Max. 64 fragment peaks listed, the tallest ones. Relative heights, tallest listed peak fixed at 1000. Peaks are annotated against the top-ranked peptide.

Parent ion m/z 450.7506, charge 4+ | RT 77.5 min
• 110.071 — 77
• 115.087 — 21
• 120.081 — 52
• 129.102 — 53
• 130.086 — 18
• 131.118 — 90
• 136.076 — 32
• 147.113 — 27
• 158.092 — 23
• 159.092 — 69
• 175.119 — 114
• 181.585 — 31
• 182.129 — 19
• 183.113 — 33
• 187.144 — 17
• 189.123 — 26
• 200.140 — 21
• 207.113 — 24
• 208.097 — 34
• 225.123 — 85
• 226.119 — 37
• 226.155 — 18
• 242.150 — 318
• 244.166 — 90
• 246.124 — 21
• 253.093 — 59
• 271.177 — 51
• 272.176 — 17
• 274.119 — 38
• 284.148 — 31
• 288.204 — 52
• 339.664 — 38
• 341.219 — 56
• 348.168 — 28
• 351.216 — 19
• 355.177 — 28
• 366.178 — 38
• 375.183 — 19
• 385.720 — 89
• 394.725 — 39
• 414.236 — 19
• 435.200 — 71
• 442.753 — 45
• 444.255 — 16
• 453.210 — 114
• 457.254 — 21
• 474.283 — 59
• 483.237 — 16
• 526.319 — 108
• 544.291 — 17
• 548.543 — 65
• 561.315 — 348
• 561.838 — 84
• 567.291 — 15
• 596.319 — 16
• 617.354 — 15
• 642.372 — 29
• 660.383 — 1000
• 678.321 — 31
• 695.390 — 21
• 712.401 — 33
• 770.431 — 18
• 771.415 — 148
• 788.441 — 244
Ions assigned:
- y1, 147.113
- y2, 244.166
- y9^2, 526.319
- y9^3, 351.216
- y10^2, 561.838
- b2, 253.093
- b3, 366.178
- b4, 453.210
- b6, 678.321
- b6^2, 339.664
- b7^2, 375.183
- y1-H2O, 129.102
- y1-NH3, 130.086
- y2-H2O, 226.155
- y11-NH3^2, 617.354
- b3-H2O, 348.168
- b4-H2O, 435.200
- H immonium, 110.071
- F immonium, 120.081
Proposed sequence: HDISPQAPTHFLVIPK - 0.90
Modified residues: none
Formula: C84H130N22O22
Theoretical neutral mass: 1798.9730 Da
Mass error: +0.2 ppm
Matched intensity: 21%
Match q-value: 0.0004
From protein: Adenosine 5'-monophosphoramidase HINT1 (HINT1, P49773)
Protein positions: 42-57
Termini: one end was not made by the enzyme

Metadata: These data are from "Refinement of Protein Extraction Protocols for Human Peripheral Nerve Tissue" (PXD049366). Sample from Homo sapiens. Sample details: material: sural nerve tissue, fresh frozen; extract: RIPA buffer then 8 M urea, Bullet Blender; dose: 10000 µg tissue. Proteolysis was carried out with trypsin. Fragmentation was carried out by HCD, with Orbitrap Eclipse as the instrument.